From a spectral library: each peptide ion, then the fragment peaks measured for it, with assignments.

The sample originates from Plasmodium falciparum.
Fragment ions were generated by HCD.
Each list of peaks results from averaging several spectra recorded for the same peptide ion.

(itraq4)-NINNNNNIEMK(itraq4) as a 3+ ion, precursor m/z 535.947
942.45 = 928 "b7",
925.43 = 841 "b7-NH3",
811.39 = 323 "b6-NH3",
715.36 = 441,
697.34 = 373 "b5-NH3",
664.39 = 1235 "y4",
601.33 = 368,
551.30 = 4133 "y3",
533.29 = 3240 "y3-H2O",
503.11 = 674,
488.74 = 375,
471.73 = 368,
463.22 = 471,
454.70 = 363,
422.26 = 5181 "y2",
421.26 = 585,
420.25 = 406,
415.04 = 3386,
414.71 = 405,
406.20 = 473,
406.10 = 355,
405.26 = 1097,
404.30 = 392,
402.25 = 346,
388.23 = 513,
372.24 = 2213 "b2",
359.03 = 1467,
344.98 = 1339,
344.24 = 543 "a2",
309.08 = 597,
301.20 = 740,
300.06 = 564,
299.06 = 10000,
291.22 = 7456 "y1",
289.21 = 362,
281.05 = 1755,
259.15 = 2362 "b1",
246.19 = 334,
239.10 = 737,
230.08 = 489,
229.09 = 1053,
228.18 = 901,
228.13 = 580,
226.12 = 392,
223.06 = 562,
221.08 = 349,
212.07 = 1121,
200.14 = 785,
195.04 = 402,
184.07 = 746,
183.11 = 341,
175.12 = 916,
167.08 = 349,
167.06 = 1725,
150.02 = 417,
149.04 = 1300,
147.11 = 410,
145.11 = 421,
145.11 = 2213 "intact tag",
136.08 = 1846,
133.06 = 432,
129.10 = 1257,
110.07 = 3237,
102.05 = 557 "imm. E"
Confidence: 0.99

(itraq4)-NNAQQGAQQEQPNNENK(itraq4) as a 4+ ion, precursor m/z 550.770
956.47 = 1168 "b8",
859.44 = 6914 "y6",
842.42 = 3589 "y6-NH3",
828.41 = 2688 "b7",
811.39 = 1091 "b7-NH3",
773.36 = 1256,
762.39 = 1707 "y5",
757.38 = 3901 "b6",
745.36 = 1266 "y5-NH3",
740.35 = 1718 "b6-NH3",
700.35 = 2659 "b5",
648.35 = 3911 "y4",
631.32 = 1311 "y4-NH3",
572.29 = 8691 "b4",
544.30 = 1439 "a4",
534.30 = 3210 "y3",
516.29 = 2722 "y3-H2O",
514.23 = 1058 "internal QQEQ",
496.22 = 1715,
461.26 = 4089,
444.23 = 8613 "b3",
430.22 = 2937 "y6 2+",
421.71 = 1630 "y6-NH3 2+",
416.24 = 1660 "a3",
413.20 = 1051,
405.26 = 10000 "y2",
388.23 = 2318 "y2-NH3",
386.17 = 2094 "internal QQE",
385.19 = 1281 "internal AQQG",
379.19 = 5410,
373.20 = 5591 "b2",
370.68 = 1372,
369.14 = 2242,
368.16 = 3342 "internal QQE-H2O",
352.12 = 1077,
351.13 = 1172,
350.68 = 1814,
326.15 = 1050 "internal PNN",
291.22 = 7529 "y1",
286.65 = 2227,
259.15 = 1655 "b1",
258.11 = 2822 "internal QE",
257.13 = 3806 "internal QQ",
244.17 = 1488,
241.08 = 2123,
240.10 = 7178 "internal QE-H2O",
239.12 = 1462,
229.09 = 1125 "internal NN",
228.18 = 1615,
222.62 = 1316,
212.10 = 3987 "internal PN",
212.07 = 1100,
200.10 = 1252 "internal AQ",
167.08 = 1083,
152.06 = 2959,
147.11 = 1404,
145.11 = 2532 "intact tag",
136.08 = 1348,
136.06 = 7012,
129.10 = 2339,
129.07 = 4583 "internal GA",
110.07 = 2166,
102.06 = 2108 "imm. E",
101.07 = 6724 "imm. Q"
Confidence: 0.99

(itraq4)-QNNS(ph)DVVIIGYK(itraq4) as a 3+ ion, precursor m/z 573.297
1094.49 = 408 "b8",
996.52 = 505 "b8-H3PO4",
981.42 = 1960 "b7",
953.41 = 343 "a7",
883.44 = 2578 "b7-H3PO4",
882.35 = 3271 "b6",
866.41 = 265,
855.44 = 466,
854.35 = 740 "a6",
784.37 = 3250 "b6-H3PO4",
783.28 = 1584 "b5",
767.34 = 261,
756.38 = 812,
737.47 = 1644 "y5",
685.30 = 4043 "b5-H3PO4",
683.29 = 303,
668.27 = 416,
624.39 = 4382 "y4",
622.38 = 316,
570.28 = 620 "b4-H3PO4",
557.29 = 514,
511.30 = 10000 "y3",
509.29 = 552,
501.25 = 724 "b3",
476.26 = 321,
454.28 = 3406 "y2",
427.68 = 374,
405.26 = 293,
404.30 = 459,
387.21 = 589 "b2",
378.69 = 1776,
378.25 = 392,
370.18 = 333,
343.16 = 1067,
301.20 = 566,
291.22 = 5747 "y1",
289.21 = 401,
273.17 = 459 "b1",
272.12 = 277,
246.16 = 1052,
229.09 = 268 "internal NN",
228.18 = 473,
227.17 = 341 "internal II",
215.14 = 305,
213.16 = 323 "internal VI",
212.07 = 300,
201.12 = 285,
199.18 = 1384 "internal II-CO",
188.15 = 292,
185.16 = 801 "internal VI-CO",
184.07 = 779,
175.12 = 931,
175.11 = 873,
173.52 = 637,
145.11 = 414,
145.11 = 1234 "intact tag",
136.07 = 2163 "imm. Y",
136.06 = 279,
133.09 = 353,
133.06 = 490,
129.10 = 654,
110.07 = 1233,
103.04 = 276,
102.05 = 417
Confidence: 0.99

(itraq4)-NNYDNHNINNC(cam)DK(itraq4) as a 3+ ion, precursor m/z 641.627
1074.50 = 657,
1021.49 = 963 "y7",
1004.46 = 485 "y7-NH3",
907.45 = 1523 "y6",
902.39 = 518 "b6",
889.97 = 553,
805.33 = 728,
794.36 = 3318 "y5",
777.34 = 1305 "y5-NH3",
765.33 = 5640 "b5",
758.46 = 1097,
680.32 = 2029 "y4",
663.29 = 493 "y4-NH3",
651.29 = 3489 "b4",
635.95 = 641 "precursor-NH3 3+",
630.28 = 652,
601.86 = 1821,
592.86 = 8970,
592.36 = 900,
591.86 = 752,
584.35 = 704,
578.86 = 548,
566.28 = 1898 "y3",
565.27 = 472 "b8 2+",
558.30 = 457,
536.26 = 917 "b3",
532.30 = 439,
508.72 = 5781 "b7 2+",
508.27 = 589 "a3",
500.21 = 2010 "b7-NH3 2+",
499.72 = 458 "b7-H2O 2+",
494.72 = 979,
486.21 = 880,
474.25 = 445,
451.70 = 3909 "b6 2+",
443.19 = 1124 "b6-NH3 2+",
437.70 = 3333,
429.19 = 1641,
427.26 = 1764,
406.24 = 1473 "y2",
405.26 = 858,
373.20 = 908 "b2",
366.15 = 459 "internal NHN",
291.22 = 10000 "y1",
289.21 = 500,
259.15 = 1371 "b1",
252.11 = 1564 "internal NH",
235.08 = 503,
230.08 = 648 "internal DN",
229.09 = 1420 "internal NN",
228.18 = 1141,
228.14 = 743 "internal NI",
224.12 = 473 "internal NH-CO",
212.07 = 1125,
200.14 = 1227 "internal NI-CO",
184.07 = 777,
183.15 = 696,
147.11 = 564,
145.11 = 2271 "intact tag",
136.08 = 1326 "imm. Y",
130.09 = 485,
129.10 = 1420,
110.07 = 9478 "imm. H",
102.06 = 603
Confidence: 0.99

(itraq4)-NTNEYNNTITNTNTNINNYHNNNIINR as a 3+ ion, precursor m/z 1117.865
1385.67 = 2150 "y11",
1271.63 = 1421 "y10",
1157.59 = 1625 "y9",
1095.49 = 1669 "b8",
1077.48 = 2472 "b8-H2O",
1060.45 = 994,
1051.47 = 1200,
1020.51 = 2412,
995.42 = 1039,
994.52 = 3667 "y8",
994.43 = 1938 "b7",
881.40 = 1626,
857.46 = 5815 "y7",
840.44 = 1420 "y7-NH3",
767.36 = 1483,
743.42 = 2771 "y6",
738.36 = 1273,
629.38 = 1790 "y5",
603.29 = 10000 "b4",
548.25 = 1537,
539.24 = 1289,
516.29 = 1842,
515.33 = 1506 "y4",
498.28 = 1100,
497.77 = 1354 "y8 2+",
474.25 = 4143 "b3",
456.22 = 1041 "internal NINN",
430.22 = 1232,
429.26 = 1038,
405.26 = 1159,
402.25 = 3652 "y3",
392.26 = 3362,
392.16 = 958 "internal YNN",
360.20 = 1570 "b2",
343.14 = 996 "internal NNN",
330.14 = 1335 "internal NNT",
317.15 = 1351 "internal TNT",
313.12 = 1290,
312.13 = 1346 "internal NNT-H2O",
299.14 = 1170 "internal TNT-H2O",
291.22 = 6074,
289.16 = 3027 "y2",
278.11 = 945 "internal YN",
272.14 = 1797 "y2-NH3",
259.15 = 4641 "b1",
252.11 = 1106 "internal HN",
231.16 = 1068 "a1",
229.09 = 4260 "internal NN",
228.18 = 1172,
228.14 = 1545 "internal NI",
226.12 = 1794,
226.08 = 978,
216.10 = 5601 "internal TN",
212.10 = 1071,
212.07 = 1719,
200.14 = 1317 "internal NI-CO",
198.09 = 1753 "internal TN-H2O",
188.10 = 916 "internal TN-CO",
184.07 = 957,
175.12 = 4136 "y1",
171.08 = 1044,
145.11 = 4414 "intact tag",
136.08 = 2935 "imm. Y",
110.07 = 4958 "imm. H"
Confidence: 0.99